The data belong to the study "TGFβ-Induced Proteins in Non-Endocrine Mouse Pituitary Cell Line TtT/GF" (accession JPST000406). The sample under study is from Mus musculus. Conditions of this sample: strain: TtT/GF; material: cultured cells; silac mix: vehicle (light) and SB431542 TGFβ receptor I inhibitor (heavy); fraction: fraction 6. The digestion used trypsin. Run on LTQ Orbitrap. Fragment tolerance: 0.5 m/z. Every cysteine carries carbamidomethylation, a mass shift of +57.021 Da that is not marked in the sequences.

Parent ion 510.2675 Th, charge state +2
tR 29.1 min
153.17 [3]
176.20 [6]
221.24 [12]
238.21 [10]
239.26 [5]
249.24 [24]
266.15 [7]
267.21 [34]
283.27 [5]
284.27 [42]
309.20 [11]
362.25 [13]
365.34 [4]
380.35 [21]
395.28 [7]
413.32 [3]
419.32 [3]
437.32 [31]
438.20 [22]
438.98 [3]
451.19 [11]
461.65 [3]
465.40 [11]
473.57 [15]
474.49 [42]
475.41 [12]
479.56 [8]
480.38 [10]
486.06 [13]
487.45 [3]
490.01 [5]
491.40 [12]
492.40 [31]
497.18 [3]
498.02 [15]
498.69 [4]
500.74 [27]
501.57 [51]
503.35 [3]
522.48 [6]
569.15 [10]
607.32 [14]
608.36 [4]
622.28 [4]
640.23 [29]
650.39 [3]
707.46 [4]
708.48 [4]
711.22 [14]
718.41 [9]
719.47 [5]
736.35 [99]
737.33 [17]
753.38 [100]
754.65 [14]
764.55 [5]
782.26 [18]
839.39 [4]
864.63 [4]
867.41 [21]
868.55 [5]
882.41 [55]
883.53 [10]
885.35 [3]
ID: HELQVEMK[Label:13C(6)]
Chance of being right: 99%
Molecular formula: C37[13C]6H72N12O14S; Intensity explained: 57%; Source protein: Protein diaphanous homolog 1 (Diaph1, O08808); Taxon: Mus musculus; Neutral mass: 1018.520 Da
Annotation:
153.17 [3] y1
176.20 [6] unknown
221.24 [12] unknown
238.21 [10] unknown
239.26 [5] unknown
249.24 [24] b2-H2O
266.15 [7] y2-H2O
267.21 [34] b2
283.27 [5] unknown
284.27 [42] y2
309.20 [11] unknown
362.25 [13] b3-H2O
365.34 [4] unknown
380.35 [21] b3
395.28 [7] y3-H2O
413.32 [3] y3
419.32 [3] unknown
437.32 [31] unknown
438.20 [22] unknown
438.98 [3] unknown
451.19 [11] unknown
461.65 [3] unknown
465.40 [11] unknown
473.57 [15] unknown
474.49 [42] unknown
475.41 [12] unknown
479.56 [8] unknown
480.38 [10] unknown
486.06 [13] unknown
487.45 [3] unknown
490.01 [5] unknown
491.40 [12] unknown
492.40 [31] unknown
497.18 [3] unknown
498.02 [15] unknown
498.69 [4] unknown
500.74 [27] unknown
501.57 [51] precursor-H2O 2+
503.35 [3] unknown
522.48 [6] unknown
569.15 [10] unknown
607.32 [14] b5
608.36 [4] b5 isotope
622.28 [4] y5-H2O
640.23 [29] y5
650.39 [3] unknown
707.46 [4] unknown
708.48 [4] unknown
711.22 [14] unknown
718.41 [9] b6-H2O
719.47 [5] unknown
736.35 [99] b6
737.33 [17] b6 isotope
753.38 [100] y6
754.65 [14] unknown
764.55 [5] unknown
782.26 [18] unknown
839.39 [4] a7
864.63 [4] unknown
867.41 [21] b7
868.55 [5] b7 isotope
882.41 [55] y7
883.53 [10] y7 isotope
885.35 [3] unknown